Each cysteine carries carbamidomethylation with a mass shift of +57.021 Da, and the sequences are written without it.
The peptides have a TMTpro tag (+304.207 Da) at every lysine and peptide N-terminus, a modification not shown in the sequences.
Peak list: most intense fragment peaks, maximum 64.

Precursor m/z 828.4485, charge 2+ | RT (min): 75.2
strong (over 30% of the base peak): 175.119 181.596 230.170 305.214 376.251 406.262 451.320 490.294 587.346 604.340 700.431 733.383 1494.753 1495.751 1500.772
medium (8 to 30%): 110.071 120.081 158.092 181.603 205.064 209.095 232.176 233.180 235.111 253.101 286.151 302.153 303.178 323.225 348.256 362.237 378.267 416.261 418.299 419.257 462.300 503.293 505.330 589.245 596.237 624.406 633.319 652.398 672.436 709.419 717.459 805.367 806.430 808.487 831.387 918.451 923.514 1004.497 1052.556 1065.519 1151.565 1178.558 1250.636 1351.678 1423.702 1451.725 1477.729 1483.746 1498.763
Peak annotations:
- 120.081: Imm-F
- 158.092: y1-NH3
- 175.119: y1
- 286.151: y2-NH3
- 303.178: y2
- 305.214: whole tag
- 378.267: a1
- 406.262: b1
- 416.261: y3
- 503.293: y4
- 505.330: b2
- 604.340: y5
- 624.406: a3
- 652.398: b3
- 709.419: b4
- 733.383: y6
- 808.487: b5
- 831.387: y7-NH3
- 923.514: b6
- 1004.497: y9
- 1052.556: b7
- 1151.565: y10
- 1250.636: y11
Possible sequences:
1. TVFGVDETSLQR [0.99]
PTMs: only the fixed ones
Elemental formula: C66[13C]7H119N17[15N]2O24
Calculated monoisotopic mass: 1654.8851 Da
Mass error: -1.6 ppm
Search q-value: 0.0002

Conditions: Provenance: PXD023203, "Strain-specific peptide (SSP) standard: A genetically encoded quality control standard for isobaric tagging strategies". The specimen is from Mus musculus. A TMTpro 16-plex reference sample built from liver proteomes of eight genetically divergent mouse strains serves as a standard to measure reporter-ion interference, using peptides carrying strain-specific missense variants. The same mixed standard was injected in triplicate with three acquisition methods (high-resolution MS2, SPS-MS3, real-time-search MS3), each with and without FAIMS ion mobility. Recorded for this sample: material: liver; mixed channels: liver from 8 mouse strains (129S1/SvImJ, A/J, C57BL/6J, CAST/EiJ, NOD/ShiLtJ, NZO/HlLtJ, PWK/PhJ, WSB/EiJ). The proteins had been digested by trypsin. Acquisition: HCD on Orbitrap Eclipse.